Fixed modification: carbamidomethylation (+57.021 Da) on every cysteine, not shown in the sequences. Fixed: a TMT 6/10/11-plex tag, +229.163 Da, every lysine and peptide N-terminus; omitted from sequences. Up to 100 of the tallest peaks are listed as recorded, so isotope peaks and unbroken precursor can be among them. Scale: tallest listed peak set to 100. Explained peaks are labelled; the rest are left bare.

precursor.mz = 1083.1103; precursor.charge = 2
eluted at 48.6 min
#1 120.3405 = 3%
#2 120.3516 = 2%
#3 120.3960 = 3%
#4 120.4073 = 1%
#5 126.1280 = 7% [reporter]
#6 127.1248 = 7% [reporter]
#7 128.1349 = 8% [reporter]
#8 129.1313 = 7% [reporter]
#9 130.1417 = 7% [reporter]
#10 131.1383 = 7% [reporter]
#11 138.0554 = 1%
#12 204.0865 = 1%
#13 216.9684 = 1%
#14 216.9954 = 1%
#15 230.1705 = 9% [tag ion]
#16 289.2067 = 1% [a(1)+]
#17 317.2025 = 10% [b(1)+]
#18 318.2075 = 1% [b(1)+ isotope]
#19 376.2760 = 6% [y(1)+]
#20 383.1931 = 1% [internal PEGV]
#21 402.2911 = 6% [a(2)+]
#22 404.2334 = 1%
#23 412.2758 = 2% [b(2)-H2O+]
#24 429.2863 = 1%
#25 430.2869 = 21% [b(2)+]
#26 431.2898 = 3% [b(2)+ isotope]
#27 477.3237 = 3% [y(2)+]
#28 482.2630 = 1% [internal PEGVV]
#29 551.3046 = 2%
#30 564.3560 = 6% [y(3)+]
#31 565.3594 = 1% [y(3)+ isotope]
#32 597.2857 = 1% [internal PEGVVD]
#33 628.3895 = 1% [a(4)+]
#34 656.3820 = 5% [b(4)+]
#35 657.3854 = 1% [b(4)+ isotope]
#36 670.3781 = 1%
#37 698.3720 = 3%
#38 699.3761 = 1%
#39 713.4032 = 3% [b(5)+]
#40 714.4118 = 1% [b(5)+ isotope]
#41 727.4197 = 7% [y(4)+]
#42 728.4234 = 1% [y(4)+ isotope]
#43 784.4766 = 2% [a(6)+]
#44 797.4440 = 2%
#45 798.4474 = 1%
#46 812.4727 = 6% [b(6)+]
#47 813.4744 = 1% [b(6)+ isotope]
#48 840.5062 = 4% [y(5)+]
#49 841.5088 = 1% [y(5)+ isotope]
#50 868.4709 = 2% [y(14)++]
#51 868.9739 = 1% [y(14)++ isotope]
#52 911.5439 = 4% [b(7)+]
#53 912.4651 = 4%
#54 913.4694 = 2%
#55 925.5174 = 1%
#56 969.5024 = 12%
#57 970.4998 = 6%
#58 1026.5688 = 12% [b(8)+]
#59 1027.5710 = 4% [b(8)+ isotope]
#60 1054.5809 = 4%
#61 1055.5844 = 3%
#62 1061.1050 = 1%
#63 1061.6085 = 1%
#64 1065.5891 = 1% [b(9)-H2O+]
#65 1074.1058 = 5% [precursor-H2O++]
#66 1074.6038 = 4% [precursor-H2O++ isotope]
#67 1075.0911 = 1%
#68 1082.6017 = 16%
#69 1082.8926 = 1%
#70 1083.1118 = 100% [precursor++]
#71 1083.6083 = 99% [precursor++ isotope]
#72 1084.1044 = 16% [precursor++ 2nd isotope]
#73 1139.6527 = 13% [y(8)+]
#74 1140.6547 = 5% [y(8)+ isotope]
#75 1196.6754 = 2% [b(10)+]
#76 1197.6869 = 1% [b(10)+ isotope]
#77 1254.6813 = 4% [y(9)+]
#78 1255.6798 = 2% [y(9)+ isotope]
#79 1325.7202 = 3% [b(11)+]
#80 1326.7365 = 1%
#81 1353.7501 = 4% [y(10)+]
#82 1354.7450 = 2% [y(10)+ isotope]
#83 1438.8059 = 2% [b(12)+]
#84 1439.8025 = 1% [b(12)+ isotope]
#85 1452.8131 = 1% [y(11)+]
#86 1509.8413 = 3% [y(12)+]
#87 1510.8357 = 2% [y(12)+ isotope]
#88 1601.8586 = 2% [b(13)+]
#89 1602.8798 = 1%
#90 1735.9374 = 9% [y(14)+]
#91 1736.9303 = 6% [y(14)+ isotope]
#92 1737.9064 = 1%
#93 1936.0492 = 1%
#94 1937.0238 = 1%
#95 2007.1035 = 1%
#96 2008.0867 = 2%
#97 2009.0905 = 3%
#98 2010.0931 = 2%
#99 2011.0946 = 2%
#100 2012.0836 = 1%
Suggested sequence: SLPEGVVDGIEIYSTK, 99%
Elemental formula: C92[13C]8H163N19[15N]2O31
Calculated mass: 2164.2033 Da
Precursor error: +1.3 ppm
Bond coverage: 13 of 15
Protein's organism: Rattus norvegicus
Residues the ladder does not order: P3-E4, G9-I10

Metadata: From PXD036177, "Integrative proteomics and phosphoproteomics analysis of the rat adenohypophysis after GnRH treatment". This sample is of Rattus norvegicus origin. Experimental condition: material: adenohypophysis; multiplexed conditions: negative control and GnRH (gonadorelin) treated. Digested with trypsin. How were the spectra acquired? On Q Exactive HF, using HCD.